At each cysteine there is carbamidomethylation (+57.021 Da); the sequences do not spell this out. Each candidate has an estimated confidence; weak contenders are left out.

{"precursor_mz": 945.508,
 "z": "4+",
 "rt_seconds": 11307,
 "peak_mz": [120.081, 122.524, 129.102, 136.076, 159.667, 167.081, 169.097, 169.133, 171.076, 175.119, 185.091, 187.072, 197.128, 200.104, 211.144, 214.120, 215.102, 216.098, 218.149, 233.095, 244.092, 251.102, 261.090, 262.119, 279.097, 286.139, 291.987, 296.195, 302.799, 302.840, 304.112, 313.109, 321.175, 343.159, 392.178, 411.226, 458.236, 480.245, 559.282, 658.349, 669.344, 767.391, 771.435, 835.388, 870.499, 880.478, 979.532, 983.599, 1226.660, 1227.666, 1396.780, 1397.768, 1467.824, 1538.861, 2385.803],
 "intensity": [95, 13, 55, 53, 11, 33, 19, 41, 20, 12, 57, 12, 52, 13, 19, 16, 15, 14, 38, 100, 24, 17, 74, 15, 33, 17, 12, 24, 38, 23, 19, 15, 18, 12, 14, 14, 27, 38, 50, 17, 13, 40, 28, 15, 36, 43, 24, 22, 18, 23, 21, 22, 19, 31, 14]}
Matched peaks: y3 +SSK (321.175), y4 +H (458.236), y5 +T (559.282), y6 +V (658.349), y7 +L (771.435), y8 +V (870.499), y9 +I (983.599), y11 +NE (1226.660), y13 +GI (1396.780), y14 +A (1467.824), y15 +A (1538.861), b2 +EM (261.090), y1-H2O (129.102), a2 (233.095), int AAG (200.104), int PVV (296.195), int VNE (343.159), int PVVD (411.226), Imm-Y (136.076), y11 iso1 (1227.666)
Top candidate: EMLPVVDKPLIQYVVNECIAAGINEIVLVTHSSK - 90%
Formula: C169H280N42O51S2
Monoisotopic mass: 3778.0049 Da
Intensity explained: 42%
Bond coverage: 12 of 33
Source protein: UTP--glucose-1-phosphate uridylyltransferase (C7FFE7)
Position in protein: 32-65
Species: Proteus mirabilis
Order not shown by the fragments: E1-M2, L3-I19, G22-I23, N24-E25, S32-K34
Looks chimeric with: GVLGYTEDAVVSTDFNGEVLTSVFDAK [z=3] - y2 (218.149), y4 (480.245), y7 (767.391), b8 (835.388), y8 (880.478)

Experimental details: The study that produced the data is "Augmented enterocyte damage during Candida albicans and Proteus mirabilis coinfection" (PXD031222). Organisms in this study: Candida albicans and Proteus mirabilis HI4320. Experimental condition: strain: HI4320; medium: KBM cell culture medium; treatment: none (unconditioned medium); time: 5 h. Proteolysis was carried out with trypsin. Recorded on Q Exactive HF.